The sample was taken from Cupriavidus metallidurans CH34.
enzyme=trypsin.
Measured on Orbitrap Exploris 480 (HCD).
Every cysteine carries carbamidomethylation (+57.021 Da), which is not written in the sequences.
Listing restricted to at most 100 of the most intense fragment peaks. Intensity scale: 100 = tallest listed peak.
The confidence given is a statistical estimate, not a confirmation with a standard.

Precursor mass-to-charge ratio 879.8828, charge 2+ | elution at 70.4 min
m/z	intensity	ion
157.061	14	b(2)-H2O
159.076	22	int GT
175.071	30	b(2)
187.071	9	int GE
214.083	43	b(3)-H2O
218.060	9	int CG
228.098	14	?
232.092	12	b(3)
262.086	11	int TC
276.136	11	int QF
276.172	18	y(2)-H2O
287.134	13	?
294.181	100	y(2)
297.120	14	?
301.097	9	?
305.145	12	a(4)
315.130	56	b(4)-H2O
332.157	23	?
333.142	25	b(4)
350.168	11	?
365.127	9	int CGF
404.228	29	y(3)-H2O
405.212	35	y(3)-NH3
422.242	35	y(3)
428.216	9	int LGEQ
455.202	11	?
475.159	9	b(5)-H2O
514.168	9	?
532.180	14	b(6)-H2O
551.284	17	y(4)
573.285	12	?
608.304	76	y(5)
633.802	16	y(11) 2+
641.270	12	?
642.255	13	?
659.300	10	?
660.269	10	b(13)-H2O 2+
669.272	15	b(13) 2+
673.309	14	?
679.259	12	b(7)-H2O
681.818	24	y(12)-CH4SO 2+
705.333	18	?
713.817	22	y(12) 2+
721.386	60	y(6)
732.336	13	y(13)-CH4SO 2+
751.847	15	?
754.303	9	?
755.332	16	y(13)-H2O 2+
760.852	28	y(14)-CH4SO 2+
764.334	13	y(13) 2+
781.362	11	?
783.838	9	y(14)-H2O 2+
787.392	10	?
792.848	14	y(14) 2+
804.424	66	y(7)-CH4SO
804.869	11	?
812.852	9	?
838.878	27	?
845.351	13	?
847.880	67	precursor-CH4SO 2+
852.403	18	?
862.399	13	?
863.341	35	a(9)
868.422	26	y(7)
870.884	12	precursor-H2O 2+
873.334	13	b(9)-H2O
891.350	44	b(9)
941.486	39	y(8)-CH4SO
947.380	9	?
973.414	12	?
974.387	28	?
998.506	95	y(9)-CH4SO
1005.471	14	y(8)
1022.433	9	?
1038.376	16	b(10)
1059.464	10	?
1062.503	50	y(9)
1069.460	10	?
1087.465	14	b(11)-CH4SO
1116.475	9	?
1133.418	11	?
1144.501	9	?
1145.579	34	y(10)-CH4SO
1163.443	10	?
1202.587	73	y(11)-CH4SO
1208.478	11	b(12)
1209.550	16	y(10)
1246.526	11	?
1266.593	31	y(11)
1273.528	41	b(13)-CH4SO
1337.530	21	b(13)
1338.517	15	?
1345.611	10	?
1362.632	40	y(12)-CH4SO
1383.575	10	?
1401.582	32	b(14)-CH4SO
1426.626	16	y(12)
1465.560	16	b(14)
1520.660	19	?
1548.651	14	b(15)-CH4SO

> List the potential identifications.
1. SSGTCGFGHM(ox)LGEQFK - 99%

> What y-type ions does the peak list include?
y2, y3, y4, y5, y6, y7, y8, y9, y10, y11, y12, y13 and y14.

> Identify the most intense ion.
The annotation at m/z 294.181 is y(2), which stands for the last 2 residues (FK), charge 1+.

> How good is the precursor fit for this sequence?
With a calculated m/z of 879.8823, the error comes to +0.5 ppm.

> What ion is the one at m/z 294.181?
Ion y(2) is the peak at m/z 294.181: the last 2 residues (FK), charge 1+.